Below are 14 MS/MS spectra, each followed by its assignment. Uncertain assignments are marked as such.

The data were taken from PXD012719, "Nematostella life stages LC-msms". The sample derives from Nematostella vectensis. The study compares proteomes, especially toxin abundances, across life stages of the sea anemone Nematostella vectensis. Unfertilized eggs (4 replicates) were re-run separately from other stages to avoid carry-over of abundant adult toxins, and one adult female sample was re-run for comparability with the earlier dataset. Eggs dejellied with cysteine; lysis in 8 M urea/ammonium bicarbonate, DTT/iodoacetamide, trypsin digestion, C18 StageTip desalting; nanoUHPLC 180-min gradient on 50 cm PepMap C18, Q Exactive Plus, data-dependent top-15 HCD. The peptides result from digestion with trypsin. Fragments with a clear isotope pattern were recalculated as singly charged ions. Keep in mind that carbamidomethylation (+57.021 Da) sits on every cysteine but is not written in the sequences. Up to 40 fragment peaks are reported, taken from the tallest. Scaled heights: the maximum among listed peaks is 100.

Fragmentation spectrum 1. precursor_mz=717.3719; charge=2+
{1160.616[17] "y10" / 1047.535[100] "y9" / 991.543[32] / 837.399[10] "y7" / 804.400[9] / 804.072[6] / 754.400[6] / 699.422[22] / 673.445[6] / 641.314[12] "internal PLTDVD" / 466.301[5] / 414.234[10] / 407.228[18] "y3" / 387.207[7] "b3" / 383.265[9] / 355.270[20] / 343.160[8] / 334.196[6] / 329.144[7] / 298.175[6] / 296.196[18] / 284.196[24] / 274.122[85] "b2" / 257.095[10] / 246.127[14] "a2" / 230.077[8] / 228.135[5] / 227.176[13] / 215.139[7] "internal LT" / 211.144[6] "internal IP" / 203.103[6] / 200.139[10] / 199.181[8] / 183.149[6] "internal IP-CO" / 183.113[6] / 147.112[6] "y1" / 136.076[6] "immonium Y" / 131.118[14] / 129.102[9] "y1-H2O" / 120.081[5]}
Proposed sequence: ICIPLTDVDPYK (90%)
Mods: only the fixed ones; Elemental formula: C65H104N14O20S

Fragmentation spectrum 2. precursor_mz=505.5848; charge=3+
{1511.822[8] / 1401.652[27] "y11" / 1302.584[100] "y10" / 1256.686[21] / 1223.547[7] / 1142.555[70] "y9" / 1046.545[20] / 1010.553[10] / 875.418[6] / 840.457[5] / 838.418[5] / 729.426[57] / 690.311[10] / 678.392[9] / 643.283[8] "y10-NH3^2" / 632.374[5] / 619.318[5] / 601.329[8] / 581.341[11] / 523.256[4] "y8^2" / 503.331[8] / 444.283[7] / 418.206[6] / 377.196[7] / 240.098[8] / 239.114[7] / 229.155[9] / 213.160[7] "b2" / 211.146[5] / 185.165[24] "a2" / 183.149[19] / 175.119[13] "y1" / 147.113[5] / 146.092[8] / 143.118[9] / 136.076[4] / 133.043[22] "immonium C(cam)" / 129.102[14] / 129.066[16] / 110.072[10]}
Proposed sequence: IVCPNEENRVER (90%)
Mods: only the fixed ones; Elemental formula: C61H103N21O22S; From protein: Sorting nexin-8 (NEMVEDRAFT_v1g248001, A7SXR2)

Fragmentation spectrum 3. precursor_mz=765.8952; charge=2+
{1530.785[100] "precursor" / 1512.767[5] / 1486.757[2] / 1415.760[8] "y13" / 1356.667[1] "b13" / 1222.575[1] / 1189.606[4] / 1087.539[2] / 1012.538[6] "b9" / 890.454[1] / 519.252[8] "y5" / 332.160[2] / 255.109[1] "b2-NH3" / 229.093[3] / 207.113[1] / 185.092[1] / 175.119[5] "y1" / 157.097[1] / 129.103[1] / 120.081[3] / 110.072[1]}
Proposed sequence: DRLTQILGDAGTDR (60%)

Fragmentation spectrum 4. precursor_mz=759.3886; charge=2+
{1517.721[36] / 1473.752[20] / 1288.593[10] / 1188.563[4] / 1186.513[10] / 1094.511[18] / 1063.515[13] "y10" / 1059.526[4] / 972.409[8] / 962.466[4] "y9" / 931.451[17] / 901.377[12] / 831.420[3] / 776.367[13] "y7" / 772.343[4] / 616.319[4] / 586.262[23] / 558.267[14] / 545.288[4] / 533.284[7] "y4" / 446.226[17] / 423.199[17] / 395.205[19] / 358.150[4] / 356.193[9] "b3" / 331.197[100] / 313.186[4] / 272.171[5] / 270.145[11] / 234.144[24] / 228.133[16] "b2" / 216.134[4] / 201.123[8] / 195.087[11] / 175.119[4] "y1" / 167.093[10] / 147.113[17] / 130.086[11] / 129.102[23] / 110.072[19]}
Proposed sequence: VQQVTSVGGEPNFR (90%)
Mods: none; Elemental formula: C65H104N20O22; From protein: Tudor domain-containing protein (NEMVEDRAFT_v1g246510, A7SP53)

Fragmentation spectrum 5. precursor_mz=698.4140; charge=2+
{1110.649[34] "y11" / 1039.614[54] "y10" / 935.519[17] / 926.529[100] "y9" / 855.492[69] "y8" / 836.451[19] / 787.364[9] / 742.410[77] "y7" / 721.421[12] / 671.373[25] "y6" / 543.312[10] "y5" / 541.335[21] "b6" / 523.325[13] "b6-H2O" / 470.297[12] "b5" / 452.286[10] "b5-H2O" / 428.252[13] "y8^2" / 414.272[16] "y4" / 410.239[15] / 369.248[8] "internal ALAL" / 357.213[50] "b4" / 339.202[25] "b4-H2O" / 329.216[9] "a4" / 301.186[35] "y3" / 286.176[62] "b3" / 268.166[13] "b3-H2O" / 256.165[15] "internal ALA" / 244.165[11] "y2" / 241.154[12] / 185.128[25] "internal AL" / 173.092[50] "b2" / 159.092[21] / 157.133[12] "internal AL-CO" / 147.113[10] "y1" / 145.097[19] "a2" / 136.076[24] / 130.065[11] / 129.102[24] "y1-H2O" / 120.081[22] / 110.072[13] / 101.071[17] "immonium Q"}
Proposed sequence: TALALAIAQELGPK (99%)
Mods: none; Elemental formula: C63H110N16O19; From protein: RuvB-like helicase (NEMVEDRAFT_v1g186514, A7S760)

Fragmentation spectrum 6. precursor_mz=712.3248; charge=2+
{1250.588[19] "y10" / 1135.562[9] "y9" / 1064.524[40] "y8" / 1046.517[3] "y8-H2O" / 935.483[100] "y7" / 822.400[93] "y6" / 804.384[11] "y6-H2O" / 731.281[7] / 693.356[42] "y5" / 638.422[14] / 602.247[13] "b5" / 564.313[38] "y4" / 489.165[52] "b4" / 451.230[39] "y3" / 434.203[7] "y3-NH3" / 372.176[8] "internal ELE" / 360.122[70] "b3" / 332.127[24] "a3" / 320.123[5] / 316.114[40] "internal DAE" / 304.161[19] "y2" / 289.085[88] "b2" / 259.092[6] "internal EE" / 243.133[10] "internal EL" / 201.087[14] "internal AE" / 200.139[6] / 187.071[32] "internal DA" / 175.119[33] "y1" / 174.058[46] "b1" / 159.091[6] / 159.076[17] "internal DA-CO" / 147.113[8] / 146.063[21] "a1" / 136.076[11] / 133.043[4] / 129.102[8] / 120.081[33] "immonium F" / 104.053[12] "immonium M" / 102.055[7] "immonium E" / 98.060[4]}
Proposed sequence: [+42.0106]-MDAELEELFER (99%)
Mods: acetylation on the N-terminus; Elemental formula: C61H94N14O23S; From protein: Uncharacterized protein (NEMVEDRAFT_v1g238452, A7RI49)

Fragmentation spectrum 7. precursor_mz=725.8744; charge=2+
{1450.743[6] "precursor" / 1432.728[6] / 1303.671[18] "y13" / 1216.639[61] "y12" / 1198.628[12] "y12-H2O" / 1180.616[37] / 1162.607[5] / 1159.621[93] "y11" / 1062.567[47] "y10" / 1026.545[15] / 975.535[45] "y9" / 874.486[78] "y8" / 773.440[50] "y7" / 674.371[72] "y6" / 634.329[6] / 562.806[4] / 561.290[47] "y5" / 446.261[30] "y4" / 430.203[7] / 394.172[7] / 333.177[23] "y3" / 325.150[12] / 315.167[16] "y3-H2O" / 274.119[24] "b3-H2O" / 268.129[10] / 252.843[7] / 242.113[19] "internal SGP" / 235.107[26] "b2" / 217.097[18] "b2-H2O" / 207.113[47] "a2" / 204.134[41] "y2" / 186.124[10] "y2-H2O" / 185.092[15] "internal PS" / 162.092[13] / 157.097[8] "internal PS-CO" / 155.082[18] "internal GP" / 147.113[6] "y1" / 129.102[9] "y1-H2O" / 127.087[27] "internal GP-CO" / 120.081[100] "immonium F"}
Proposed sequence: FSGPSTTVIDLEGK (99%)
Mods: none; Elemental formula: C64H103N15O23

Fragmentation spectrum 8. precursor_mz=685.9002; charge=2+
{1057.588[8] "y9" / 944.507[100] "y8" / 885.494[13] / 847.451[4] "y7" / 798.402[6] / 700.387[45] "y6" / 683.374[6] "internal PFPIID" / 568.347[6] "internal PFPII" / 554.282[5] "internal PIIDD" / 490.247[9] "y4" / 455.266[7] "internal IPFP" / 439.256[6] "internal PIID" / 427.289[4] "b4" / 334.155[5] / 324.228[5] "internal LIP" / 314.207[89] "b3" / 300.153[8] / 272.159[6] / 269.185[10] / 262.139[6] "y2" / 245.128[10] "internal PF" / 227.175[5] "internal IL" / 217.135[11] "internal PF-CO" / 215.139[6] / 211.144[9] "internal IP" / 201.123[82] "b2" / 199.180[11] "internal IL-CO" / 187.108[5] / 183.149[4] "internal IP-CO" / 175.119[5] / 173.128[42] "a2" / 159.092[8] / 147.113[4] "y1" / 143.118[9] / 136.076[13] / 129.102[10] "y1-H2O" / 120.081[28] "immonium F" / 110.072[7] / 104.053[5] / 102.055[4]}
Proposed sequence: SILIPFPIIDDK (99%)
Mods: none; Elemental formula: C66H107N13O18; From protein: Calx-beta domain-containing protein (NEMVEDRAFT_v1g224485, A7TAF6)

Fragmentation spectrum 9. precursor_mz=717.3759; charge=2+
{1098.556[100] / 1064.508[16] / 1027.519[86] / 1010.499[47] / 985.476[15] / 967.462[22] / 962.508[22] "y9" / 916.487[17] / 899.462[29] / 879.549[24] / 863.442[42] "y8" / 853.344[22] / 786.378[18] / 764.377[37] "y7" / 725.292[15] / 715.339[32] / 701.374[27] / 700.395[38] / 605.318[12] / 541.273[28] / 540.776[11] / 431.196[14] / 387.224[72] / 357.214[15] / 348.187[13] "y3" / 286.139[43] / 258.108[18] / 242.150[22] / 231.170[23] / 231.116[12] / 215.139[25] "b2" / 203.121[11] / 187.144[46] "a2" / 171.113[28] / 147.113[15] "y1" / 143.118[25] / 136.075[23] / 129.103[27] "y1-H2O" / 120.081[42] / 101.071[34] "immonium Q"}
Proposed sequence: TLEQVVSESLSNK (99%)
Mods: none; Elemental formula: C60H104N16O24

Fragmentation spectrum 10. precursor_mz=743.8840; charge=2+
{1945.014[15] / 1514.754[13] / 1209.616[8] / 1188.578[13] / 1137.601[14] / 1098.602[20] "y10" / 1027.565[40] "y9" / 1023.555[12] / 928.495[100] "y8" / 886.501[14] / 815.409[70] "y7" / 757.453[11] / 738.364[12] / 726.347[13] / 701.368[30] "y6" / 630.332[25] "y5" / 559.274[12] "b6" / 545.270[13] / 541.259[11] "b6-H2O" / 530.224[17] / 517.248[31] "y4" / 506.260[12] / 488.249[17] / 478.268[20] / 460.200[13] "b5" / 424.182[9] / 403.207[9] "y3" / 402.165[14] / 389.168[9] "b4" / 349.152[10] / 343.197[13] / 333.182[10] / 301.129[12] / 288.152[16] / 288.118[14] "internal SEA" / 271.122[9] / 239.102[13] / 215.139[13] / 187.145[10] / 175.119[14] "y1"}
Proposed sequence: ATSEAVLNALNNNR (99%)
Mods: none; Elemental formula: C60H103N21O23; From protein: Arginase (NEMVEDRAFT_v1g241846, A7RZV8)

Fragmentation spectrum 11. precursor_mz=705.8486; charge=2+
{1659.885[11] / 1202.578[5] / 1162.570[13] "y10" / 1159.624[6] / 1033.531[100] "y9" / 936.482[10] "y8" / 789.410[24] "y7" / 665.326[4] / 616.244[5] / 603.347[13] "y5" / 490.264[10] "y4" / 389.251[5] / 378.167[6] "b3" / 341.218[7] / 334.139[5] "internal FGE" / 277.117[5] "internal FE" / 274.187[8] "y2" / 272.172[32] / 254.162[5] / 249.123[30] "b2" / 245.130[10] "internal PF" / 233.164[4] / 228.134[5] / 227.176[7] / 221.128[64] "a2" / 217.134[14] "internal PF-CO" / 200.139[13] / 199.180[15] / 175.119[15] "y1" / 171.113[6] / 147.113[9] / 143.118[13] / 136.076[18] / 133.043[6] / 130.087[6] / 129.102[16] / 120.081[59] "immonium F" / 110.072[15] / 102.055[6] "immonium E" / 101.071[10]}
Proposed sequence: TFEPFGEISEVR (99%)
Mods: none; Elemental formula: C64H95N15O21; From protein: RRM domain-containing protein (NEMVEDRAFT_v1g133070, A7SUY1)

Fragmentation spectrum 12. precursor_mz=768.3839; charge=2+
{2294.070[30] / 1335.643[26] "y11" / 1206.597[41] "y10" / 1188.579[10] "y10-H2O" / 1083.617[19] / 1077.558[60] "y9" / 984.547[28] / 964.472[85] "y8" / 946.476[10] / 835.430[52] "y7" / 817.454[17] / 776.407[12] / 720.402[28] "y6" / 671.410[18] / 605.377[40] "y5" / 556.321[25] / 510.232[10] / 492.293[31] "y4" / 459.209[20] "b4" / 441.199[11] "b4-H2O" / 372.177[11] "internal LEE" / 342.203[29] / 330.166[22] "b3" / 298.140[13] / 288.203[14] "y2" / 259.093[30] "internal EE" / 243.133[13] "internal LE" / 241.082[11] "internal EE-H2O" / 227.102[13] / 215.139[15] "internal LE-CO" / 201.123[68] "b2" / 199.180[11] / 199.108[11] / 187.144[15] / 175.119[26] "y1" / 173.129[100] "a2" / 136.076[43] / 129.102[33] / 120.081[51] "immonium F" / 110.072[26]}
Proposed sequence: SLEELEDDLGFLR (99%)
Mods: none; Elemental formula: C67H106N16O25; From protein: Prefoldin subunit 3 (NEMVEDRAFT_v1g176056, A7T0Y5)

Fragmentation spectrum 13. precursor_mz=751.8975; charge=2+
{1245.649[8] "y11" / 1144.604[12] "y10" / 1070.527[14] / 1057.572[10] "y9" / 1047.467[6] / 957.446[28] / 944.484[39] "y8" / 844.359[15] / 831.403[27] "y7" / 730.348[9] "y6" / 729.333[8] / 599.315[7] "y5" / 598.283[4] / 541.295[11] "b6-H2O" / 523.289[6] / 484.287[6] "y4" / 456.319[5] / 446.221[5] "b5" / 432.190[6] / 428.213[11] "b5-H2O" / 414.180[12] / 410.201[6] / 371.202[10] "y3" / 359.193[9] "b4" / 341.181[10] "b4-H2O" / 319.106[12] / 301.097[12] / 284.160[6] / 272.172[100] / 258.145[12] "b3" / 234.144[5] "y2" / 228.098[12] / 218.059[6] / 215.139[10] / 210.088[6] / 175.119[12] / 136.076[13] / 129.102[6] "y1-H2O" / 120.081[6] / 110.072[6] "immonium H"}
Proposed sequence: SGLTSIITMDLHSK (99%)
Mods: none; Elemental formula: C64H111N17O22S; From protein: ribose-phosphate diphosphokinase (NEMVEDRAFT_v1g238966, A7RKP7)

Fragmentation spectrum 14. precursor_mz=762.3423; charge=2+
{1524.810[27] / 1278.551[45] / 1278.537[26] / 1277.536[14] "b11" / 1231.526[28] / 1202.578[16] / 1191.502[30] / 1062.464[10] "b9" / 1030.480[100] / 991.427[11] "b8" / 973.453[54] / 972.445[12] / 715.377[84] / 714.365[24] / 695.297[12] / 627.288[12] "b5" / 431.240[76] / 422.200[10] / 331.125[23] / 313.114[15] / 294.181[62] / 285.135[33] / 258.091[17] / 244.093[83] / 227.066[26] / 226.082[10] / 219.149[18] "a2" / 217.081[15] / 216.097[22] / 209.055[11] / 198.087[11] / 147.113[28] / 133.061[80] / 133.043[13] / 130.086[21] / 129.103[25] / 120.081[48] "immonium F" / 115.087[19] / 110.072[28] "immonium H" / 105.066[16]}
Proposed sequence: VFDQHYSNANTDI (90%)
Mods: none; Elemental formula: C66H94N18O24; From protein: Succinate--CoA ligase [ADP/GDP-forming] subunit alpha, mitochondrial (NEMVEDRAFT_v1g246109, A7SLY9)